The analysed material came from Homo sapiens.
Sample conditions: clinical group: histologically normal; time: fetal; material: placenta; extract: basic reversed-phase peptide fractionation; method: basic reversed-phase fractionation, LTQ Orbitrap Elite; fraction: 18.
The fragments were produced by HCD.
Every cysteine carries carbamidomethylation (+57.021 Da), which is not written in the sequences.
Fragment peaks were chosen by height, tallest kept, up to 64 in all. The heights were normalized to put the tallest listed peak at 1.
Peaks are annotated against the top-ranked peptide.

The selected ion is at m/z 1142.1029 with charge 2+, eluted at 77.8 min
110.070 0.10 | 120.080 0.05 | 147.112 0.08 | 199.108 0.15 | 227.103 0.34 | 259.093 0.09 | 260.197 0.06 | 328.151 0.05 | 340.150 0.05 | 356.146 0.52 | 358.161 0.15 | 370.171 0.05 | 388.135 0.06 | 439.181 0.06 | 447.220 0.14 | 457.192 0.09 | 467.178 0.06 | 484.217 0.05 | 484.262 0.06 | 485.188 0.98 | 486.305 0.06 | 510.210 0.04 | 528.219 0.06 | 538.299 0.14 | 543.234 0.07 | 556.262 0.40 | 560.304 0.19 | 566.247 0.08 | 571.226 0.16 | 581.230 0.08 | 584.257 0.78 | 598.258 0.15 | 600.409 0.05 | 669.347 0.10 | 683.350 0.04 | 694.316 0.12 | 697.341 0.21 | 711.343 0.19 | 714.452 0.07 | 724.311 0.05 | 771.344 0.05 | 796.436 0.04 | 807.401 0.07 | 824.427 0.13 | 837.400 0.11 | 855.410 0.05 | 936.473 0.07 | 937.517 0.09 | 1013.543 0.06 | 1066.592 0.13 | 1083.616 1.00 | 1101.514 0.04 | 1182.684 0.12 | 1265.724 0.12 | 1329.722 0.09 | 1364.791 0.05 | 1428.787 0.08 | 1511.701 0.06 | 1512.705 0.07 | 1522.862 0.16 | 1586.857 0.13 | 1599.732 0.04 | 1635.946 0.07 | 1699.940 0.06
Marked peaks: 147.11: y1+ +K | 260.20: y2+ +L | 600.41: y5+ +NLL | 714.45: y6+ +N | 1083.62: y10+ | 1182.68: y11+ +V | 1329.72: y12+ +M(ox) | 1428.79: y13+ +V | 1586.86: y15+ +GT | 1699.94: y16+ +I | 227.10: b2+ +PE | 356.15: b3+ +E | 485.19: b4+ +E | 584.26: b5+ +V | 697.34: b6+ +I | 855.41: b8+ +GT | 1101.51: b10+ +VM(ox) | 1066.59: y10-NH3+ | 1265.72: y12-CH4SO+ | 1364.79: y13-CH4SO+ | 1522.86: y15-CH4SO+ | 1635.95: y16-CH4SO+ | 467.18: b4-H2O+ | 566.25: b5-H2O+ | 837.40: b8-H2O+ | 936.47: b9-H2O+ | 199.11: a2+ | 328.15: a3+ | 457.19: a4+ | 556.26: a5+ | 669.35: a6+ | 259.09: int. EE | 340.15: int. EEV-H2O | 358.16: int. EEV | 370.17: int. PGSQ | 388.14: int. EEE | 484.22: int. PGSQN | 598.26: int. PGSQNN
Peptide: PEEEVIGTVM(ox)VPGSQNNLLLK
Certainty: high
PTMs: oxidation on M10; Theoretical neutral mass: 2282.1828 Da; Error: +3.7 ppm; Share of listed intensity explained: 75%; Protein: Collagen alpha-1(XIV) chain (COL14A1, Q05707); Protein positions: 776-796; Species: Homo sapiens; Neutral mass: 2282.191 Da; Residues whose order the peaks leave open: P1-E2, G7-T8, P12-Q15, N17-L19